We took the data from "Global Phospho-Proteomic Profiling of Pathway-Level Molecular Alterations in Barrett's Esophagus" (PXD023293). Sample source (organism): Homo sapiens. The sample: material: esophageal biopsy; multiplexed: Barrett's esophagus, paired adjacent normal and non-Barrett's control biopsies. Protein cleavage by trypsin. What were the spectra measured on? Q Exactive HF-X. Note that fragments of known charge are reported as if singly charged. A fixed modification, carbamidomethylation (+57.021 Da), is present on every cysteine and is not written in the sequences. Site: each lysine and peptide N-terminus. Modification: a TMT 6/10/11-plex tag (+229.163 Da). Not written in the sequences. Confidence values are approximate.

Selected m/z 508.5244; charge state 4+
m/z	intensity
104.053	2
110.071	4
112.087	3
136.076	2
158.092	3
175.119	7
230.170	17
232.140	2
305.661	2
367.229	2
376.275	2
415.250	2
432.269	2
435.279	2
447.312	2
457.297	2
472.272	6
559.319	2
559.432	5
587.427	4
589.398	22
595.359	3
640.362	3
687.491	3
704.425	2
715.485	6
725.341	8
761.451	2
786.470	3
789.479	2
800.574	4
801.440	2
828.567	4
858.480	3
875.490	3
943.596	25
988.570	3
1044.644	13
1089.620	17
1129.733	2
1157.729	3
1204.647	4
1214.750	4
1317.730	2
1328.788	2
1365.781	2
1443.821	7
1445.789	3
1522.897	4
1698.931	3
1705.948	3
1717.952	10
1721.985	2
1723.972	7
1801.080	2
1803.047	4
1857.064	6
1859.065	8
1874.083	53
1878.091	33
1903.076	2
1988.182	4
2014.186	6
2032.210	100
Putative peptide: NAGPAMAGPHHWQAK (90%)
Modified residues: only the fixed ones; Molecular formula: C85[13C]8H141N25[15N]2O22S; Calculated monoisotopic mass: 2030.0674 Da; Mass error: +0.5 ppm; Share of listed intensity explained: 9%; Bond coverage: 6 of 14; Protein: Protein FAM83G (FAM83G, A6ND36); Protein positions: 733-747; Precursor neutral mass: 2030.068 Da
Fragment ions:
104.053	2	imm(M)
110.071	4	imm(H)
112.087	3	?
136.076	2	?
158.092	3	?
175.119	7	?
230.170	17	intact tag
232.140	2	?
305.661	2	?
367.229	2	?
376.275	2	y1
415.250	2	b2
432.269	2	?
435.279	2	?
447.312	2	y2
457.297	2	?
472.272	6	b3
559.319	2	?
559.432	5	?
587.427	4	?
589.398	22	?
595.359	3	?
640.362	3	b5
687.491	3	?
704.425	2	?
715.485	6	?
725.341	8	?
761.451	2	y4
786.470	3	?
789.479	2	?
800.574	4	?
801.440	2	?
828.567	4	?
858.480	3	?
875.490	3	?
943.596	25	?
988.570	3	?
1044.644	13	?
1089.620	17	?
1129.733	2	?
1157.729	3	?
1204.647	4	?
1214.750	4	?
1317.730	2	?
1328.788	2	?
1365.781	2	?
1443.821	7	?
1445.789	3	?
1522.897	4	?
1698.931	3	?
1705.948	3	?
1717.952	10	?
1721.985	2	?
1723.972	7	?
1801.080	2	?
1803.047	4	?
1857.064	6	?
1859.065	8	?
1874.083	53	?
1878.091	33	?
1903.076	2	?
1988.182	4	?
2014.186	6	?
2032.210	100	?